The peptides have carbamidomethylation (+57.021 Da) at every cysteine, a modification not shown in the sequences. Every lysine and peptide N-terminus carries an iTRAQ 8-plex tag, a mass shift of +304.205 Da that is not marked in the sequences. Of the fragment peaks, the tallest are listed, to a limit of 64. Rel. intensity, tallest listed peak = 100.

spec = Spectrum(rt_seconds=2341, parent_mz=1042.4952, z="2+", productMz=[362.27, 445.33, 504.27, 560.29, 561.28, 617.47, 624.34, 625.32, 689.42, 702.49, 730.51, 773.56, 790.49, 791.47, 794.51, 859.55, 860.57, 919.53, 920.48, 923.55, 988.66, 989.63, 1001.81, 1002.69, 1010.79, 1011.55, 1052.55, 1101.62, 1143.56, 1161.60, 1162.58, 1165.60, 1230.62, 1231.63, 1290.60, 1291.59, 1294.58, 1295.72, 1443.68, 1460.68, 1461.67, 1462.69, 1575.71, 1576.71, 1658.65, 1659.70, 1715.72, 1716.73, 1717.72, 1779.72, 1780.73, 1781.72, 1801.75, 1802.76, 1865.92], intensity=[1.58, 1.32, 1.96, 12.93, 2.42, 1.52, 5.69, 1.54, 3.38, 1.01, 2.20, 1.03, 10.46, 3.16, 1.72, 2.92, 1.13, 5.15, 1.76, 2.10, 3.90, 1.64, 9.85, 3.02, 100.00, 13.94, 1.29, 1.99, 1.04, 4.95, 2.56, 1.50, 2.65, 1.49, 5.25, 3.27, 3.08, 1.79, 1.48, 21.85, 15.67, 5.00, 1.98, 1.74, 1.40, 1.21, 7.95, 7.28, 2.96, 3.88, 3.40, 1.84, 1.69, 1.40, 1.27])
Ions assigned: {"504.27": "y5", "624.34": "b3", "625.32": "b3 isotope", "689.42": "y7", "790.49": "y8", "791.47": "y8 isotope", "919.53": "y9", "920.48": "y9 isotope", "923.55": "b6", "1161.60": "y11", "1162.58": "y11 isotope", "1165.60": "b8", "1290.60": "y12", "1291.59": "y12 isotope", "1294.58": "b9", "1295.72": "b9 isotope", "1460.68": "y14", "1461.67": "y14 isotope"}
Sequence: GM[Oxidation]DGIEELETGQGGSQR
Probability: 99%
Mods: oxidation on M2; Theoretical neutral mass: 2082.9795 Da; Cleavages seen: 7 of 16; Protein match: Condensin complex subunit 1 (Ncapd2, A6ILS7); Residues: 1285-1301; Neutral mass: 2082.976 Da; Stretches of unproven order: G1-D3, G4-I5, E7-L8, G11-Q12, G13-R17

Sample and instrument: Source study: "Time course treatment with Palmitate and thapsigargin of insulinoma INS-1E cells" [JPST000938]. The biological material was derived from Rattus rattus. Conditions of this sample: material: INS-1E insulinoma cells; strain: INS-1E. The peptides result from digestion with trypsin. Spectra were acquired by CID fragmentation; the instrument was LTQ Orbitrap Velos. MS2 resolution: low (0.5 m/z tolerance).